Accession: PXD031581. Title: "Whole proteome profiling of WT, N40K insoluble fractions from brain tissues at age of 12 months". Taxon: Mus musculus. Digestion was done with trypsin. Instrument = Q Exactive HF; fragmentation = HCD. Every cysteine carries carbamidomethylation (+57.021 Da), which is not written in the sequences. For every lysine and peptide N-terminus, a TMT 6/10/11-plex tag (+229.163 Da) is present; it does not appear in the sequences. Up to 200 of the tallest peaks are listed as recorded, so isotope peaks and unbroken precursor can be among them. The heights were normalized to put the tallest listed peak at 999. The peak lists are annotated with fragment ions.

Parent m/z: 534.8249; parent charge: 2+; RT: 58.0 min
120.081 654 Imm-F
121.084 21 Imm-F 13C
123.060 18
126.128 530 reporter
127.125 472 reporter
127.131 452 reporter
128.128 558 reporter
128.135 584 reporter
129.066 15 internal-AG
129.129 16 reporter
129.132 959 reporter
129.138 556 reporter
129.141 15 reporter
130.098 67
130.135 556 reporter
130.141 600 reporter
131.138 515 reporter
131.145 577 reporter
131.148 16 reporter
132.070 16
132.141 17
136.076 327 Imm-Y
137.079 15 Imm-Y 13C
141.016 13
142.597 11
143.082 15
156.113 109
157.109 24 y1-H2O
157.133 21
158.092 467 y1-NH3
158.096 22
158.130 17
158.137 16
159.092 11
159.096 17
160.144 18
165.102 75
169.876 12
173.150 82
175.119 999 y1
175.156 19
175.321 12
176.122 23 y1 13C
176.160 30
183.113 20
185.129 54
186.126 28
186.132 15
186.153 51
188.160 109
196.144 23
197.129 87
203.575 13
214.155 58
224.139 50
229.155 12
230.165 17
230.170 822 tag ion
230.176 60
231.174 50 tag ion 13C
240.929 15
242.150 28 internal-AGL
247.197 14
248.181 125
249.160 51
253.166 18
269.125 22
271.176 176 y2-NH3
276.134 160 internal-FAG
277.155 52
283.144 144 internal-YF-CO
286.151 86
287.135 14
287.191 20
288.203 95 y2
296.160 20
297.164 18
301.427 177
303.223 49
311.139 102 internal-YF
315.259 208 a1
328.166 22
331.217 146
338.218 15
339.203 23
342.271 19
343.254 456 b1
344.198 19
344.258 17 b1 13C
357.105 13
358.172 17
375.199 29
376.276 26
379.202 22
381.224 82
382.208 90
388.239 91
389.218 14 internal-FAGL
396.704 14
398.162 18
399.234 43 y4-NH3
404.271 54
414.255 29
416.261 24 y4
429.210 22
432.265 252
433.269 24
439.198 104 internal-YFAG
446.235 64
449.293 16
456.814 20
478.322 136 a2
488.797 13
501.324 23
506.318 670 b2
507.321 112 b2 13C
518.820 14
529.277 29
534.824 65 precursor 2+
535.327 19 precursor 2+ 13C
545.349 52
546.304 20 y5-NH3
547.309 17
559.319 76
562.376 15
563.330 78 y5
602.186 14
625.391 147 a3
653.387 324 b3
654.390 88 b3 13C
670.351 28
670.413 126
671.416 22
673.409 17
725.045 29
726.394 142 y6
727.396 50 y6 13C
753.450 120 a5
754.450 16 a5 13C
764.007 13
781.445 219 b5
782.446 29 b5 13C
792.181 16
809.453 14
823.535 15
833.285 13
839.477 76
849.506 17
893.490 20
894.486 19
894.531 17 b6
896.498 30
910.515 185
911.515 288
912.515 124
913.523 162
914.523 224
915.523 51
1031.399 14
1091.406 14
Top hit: LYFAGLR - 30%; or LFYAGLR - 10%